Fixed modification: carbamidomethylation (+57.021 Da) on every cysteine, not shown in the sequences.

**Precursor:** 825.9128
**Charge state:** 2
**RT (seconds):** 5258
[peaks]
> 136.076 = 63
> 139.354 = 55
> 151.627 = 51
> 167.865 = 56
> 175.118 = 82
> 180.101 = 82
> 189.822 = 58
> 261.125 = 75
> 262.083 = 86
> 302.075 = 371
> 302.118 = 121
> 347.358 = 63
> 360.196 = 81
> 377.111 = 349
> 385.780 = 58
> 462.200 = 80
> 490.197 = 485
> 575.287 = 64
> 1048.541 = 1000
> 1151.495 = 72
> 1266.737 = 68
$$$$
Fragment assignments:
- y1, 175.118
- y10, 1048.541
- b2, 262.083
- b3, 377.111
- b4, 490.197
- a4, 462.200
Peptide: M(+15.99)NDLIPSVTMTGSIR (90%)
PTMs: oxidation on M1; Molecular formula: C68H119N19O24S2; Theoretical neutral mass: 1649.8117 Da; Explained intensity: 61%; Protein match: Phosphate ABC transporter ATP-binding protein (BSQ49_08560, A0A3S6QQD5); Residues: 53-67; Protein's organism: Liquorilactobacillus hordei; Observed mass: 1649.811 Da; Order taken from the database: M1-N2, P6-I14

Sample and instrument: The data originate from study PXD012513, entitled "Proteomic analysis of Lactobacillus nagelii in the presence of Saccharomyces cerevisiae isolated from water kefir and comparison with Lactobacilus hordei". Sample conditions: organism: Liquorilactobacillus hordei; strain: TMW 1.1822; material: whole culture cells; treatment: none (single culture); time: 10 hour; medium: water kefir medium. enzyme=trypsin. Tandem mass spectra were obtained on Q Exactive HF by means of HCD fragmentation.